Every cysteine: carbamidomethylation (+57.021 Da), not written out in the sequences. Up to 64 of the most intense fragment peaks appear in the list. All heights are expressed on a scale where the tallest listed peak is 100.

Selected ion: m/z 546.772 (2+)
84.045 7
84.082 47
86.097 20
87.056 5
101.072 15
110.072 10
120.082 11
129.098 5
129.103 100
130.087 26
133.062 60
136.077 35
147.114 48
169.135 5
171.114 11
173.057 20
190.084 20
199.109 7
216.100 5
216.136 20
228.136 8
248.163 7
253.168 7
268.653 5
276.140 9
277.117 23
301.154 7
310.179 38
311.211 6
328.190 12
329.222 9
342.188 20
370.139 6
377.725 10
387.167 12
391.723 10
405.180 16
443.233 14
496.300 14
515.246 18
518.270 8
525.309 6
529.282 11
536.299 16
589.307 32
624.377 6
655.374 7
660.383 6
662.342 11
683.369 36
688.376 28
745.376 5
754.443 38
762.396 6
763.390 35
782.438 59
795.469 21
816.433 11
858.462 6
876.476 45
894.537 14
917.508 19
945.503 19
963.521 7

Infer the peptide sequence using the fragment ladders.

The precursor's neutral mass is 1091.529 Da, given m/z 546.772 and charge 2+.

Here is the y series, read from the C-terminus and starting from water plus a proton (19.018):
y1 133.062: +114.044 = N
y2 190.084: +57.022 = G
y3 277.117: +87.033 = S
y? 945.503: +668.386 = a gap, left open
From the last y ion to the intact peptide (MH+): 147.03 = M(+15.99)

Beginning at a proton (1.007), read the b ions from the N-terminus:
b2 276.140: +275.133 = tentatively F + Q, or K + M(+15.99), order unknown
b3 405.180: +129.040 = E
b4 518.270: +113.090 = L/I
b5 589.307: +71.037 = A
b6 688.376: +99.069 = V
b7 816.433: +128.057 = Q
Beyond the last b ion, up to the whole peptide (MH+, less water): 258.09 = a mass that would fit E + E

Across the two ladders, b 276.140 to the complement of y 945.503: 128.10 = K

Record: peptide M(ox)KELAVQSGN, matched; mass 1091.528 Da, calculated. The mass differences alone cannot distinguish L from I.

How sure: confident, 99%
Peak labels: 133.062 (y1 +N); 190.084 (y2 +G); 277.117 (y3 +S); 945.503 (y9); 276.140 (b2 +M(ox)K); 405.180 (b3 +E); 518.270 (b4 +L); 589.307 (b5 +A); 688.376 (b6 +V); 816.433 (b7 +Q); 173.057 (y2-NH3); 387.167 (y4-H2O); 525.309 (b5-CH4SO); 624.377 (b6-CH4SO); 443.233 (b8-H2O^2+); 660.383 (a6); 84.045 (imm E-H2O); 84.082 (imm K-NH3); 86.097 (imm L/I); 87.056 (imm N); 101.072 (imm Q)